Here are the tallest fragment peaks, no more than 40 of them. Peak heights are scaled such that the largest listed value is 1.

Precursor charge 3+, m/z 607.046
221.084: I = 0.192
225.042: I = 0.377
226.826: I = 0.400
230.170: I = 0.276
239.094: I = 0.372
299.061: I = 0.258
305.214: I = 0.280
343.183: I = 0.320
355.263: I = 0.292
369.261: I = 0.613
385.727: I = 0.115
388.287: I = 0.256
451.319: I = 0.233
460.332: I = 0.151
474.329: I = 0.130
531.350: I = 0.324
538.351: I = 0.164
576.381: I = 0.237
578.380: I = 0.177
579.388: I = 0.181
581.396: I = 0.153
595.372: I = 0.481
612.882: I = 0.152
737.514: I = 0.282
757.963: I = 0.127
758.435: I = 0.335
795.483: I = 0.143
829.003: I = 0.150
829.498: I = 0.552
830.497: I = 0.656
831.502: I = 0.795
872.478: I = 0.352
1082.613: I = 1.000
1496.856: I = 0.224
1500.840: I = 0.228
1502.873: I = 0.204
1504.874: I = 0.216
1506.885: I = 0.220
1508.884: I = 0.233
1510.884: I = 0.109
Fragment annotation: 451.32 y1; 538.35 y2; 595.37 y3; 758.44 y4; 872.48 y5; 1082.61 y7; 737.51 b1; 369.26 b1^2; 474.33 b3^2; 531.35 b4^2; 612.88 b5^2; 305.21 tag ion
Peptide: (tmtpro)-K(tmtpro)PINYGSK(tmtpro)
Assignment confidence: firm, 99%
Modified residues: a TMTpro tag on the N-terminus, a TMTpro tag on K1 and a TMTpro tag on K8; Theoretical neutral mass: 1818.1185 Da; Protein: Transcription factor CBF/NF-Y/archaeal histone domain-containing protein (Bd3044, Q6MIV3)

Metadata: This sample is of Bdellovibrio bacteriovorus HD100 origin. Recorded for this sample: strain: HD100 and K-12 MG1655; material: cell pellet; genotype: wild type; medium: Ca/HEPES buffer. The digestion used trypsin. Measurements were performed with Orbitrap Fusion Lumos as the instrument.